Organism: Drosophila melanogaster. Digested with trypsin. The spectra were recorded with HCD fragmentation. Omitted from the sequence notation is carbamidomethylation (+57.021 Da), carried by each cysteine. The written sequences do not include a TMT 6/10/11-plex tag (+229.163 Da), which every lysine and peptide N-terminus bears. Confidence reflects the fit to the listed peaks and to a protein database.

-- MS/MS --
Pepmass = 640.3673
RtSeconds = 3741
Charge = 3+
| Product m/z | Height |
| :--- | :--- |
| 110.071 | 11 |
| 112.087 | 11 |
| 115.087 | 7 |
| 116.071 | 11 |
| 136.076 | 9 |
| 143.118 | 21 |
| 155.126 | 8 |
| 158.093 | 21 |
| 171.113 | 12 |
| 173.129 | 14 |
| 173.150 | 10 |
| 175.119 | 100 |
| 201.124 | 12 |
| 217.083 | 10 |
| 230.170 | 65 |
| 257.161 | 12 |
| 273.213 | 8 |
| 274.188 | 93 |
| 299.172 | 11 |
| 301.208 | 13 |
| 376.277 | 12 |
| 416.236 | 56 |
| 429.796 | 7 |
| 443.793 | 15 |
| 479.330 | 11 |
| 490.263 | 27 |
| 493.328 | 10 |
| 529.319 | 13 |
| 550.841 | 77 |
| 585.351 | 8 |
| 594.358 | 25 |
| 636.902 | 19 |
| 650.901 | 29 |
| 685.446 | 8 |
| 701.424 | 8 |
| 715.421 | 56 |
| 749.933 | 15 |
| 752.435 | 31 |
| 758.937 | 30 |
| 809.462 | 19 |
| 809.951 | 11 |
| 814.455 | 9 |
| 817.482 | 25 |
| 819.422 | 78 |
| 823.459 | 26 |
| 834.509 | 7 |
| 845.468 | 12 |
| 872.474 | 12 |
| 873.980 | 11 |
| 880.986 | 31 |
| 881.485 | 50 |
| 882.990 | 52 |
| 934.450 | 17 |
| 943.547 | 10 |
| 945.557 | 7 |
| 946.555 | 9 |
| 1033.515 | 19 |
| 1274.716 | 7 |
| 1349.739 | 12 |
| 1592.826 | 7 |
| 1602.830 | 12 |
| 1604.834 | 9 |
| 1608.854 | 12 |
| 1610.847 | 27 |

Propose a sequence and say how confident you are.
ADIKVDSLESEVR
Certainty: 0.99

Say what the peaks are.
ion	m/z
y1	175.119
y2	274.188
y4	490.263
y7	819.422
y8	934.450
y9	1033.515
y11 2+	752.435
y12 2+	809.951
b1	301.208
b2	416.236
b3	529.319
b4 2+	443.793
b5 2+	493.328
b6 2+	550.841
b7 2+	594.358
b8 2+	650.901
b9 2+	715.421
b10 2+	758.937
b11 2+	823.459
y1-NH3	158.093
y2-NH3	257.161
b7-H2O 2+	585.351
b10-H2O 2+	749.933
b11-H2O 2+	814.455
a1	273.213
internal-SL-CO	173.129
internal-SL	201.124
internal-ES	217.083
internal-DIKV	685.446
R-NH3 immonium	112.087
whole tag	230.170